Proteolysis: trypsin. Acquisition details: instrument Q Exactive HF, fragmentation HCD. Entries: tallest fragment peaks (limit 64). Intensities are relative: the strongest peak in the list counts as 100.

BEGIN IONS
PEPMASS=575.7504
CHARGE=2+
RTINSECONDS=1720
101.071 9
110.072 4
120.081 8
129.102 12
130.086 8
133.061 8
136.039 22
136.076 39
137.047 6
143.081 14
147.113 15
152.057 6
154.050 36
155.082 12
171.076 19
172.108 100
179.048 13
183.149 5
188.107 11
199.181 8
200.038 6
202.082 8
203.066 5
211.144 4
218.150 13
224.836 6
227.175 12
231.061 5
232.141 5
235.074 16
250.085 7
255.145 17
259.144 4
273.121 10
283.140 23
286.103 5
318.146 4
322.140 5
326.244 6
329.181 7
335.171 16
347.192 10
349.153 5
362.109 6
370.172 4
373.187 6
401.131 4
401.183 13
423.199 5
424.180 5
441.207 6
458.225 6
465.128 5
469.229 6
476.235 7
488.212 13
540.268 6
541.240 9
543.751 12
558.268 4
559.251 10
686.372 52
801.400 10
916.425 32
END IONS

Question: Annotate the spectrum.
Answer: 147.113 y1; 218.150 y2; 347.192 y3; 476.235 y4; 686.372 y6; 801.400 y7; 916.425 y8; 235.074 b2; 465.128 b4; 129.102 y1-H2O; 130.086 y1-NH3; 329.181 y3-H2O; 458.225 y4-H2O; 171.076 b2-CH4SO; 286.103 b3-CH4SO; 401.131 b4-CH4SO; 543.751 precursor-CH4SO 2+; 469.229 int(PLEE); 540.268 int(PLEEA)

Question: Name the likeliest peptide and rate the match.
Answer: {"SM[Oxidation]DDPLEEAK": "almost certain"}

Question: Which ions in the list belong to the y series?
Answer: y1, y2, y3, y4, y6, y7 and y8.

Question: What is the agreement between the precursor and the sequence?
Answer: Computed m/z 575.7503, giving +0.2 ppm error.

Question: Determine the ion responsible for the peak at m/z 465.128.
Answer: The peak at m/z 465.128 comes from b4, that is, the first 4 residues (SMDD), charge 1+.